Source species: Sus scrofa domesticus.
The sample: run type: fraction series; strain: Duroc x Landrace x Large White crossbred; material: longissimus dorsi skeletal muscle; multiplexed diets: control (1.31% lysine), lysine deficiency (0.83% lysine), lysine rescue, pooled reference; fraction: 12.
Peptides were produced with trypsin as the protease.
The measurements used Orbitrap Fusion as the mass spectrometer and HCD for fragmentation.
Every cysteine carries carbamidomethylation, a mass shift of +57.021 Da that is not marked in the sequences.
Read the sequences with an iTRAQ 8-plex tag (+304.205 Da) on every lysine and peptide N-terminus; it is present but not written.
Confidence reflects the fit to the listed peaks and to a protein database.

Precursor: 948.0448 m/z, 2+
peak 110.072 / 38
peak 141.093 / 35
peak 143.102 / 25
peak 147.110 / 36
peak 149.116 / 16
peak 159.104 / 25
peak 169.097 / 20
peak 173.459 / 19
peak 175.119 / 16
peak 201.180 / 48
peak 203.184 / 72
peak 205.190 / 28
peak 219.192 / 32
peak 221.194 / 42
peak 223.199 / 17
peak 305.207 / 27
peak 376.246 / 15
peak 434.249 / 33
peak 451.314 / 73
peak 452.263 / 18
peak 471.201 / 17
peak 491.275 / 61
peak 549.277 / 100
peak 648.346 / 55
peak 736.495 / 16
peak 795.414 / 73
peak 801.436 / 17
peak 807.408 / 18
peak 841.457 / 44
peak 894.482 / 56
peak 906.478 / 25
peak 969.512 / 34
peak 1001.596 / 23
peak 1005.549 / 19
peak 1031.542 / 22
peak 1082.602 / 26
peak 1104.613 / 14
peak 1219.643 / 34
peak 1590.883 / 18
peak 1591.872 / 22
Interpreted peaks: [(549.277, "b2"), (451.314, "y1"), (795.414, "b4"), (894.482, "b5"), (648.346, "b3"), (110.072, "immonium H"), (434.249, "b1"), (1001.596, "y6"), (1031.542, "b6")]
Candidate peptides:
#1 EDVFVHQTAIK (firm, 99%)
Molecular formula: C72[13C]14H139N21[15N]2O24; Monoisotopic mass: 1894.0774 Da; Precursor error: -1.2 ppm; Backbone bonds with an ion: 7 of 10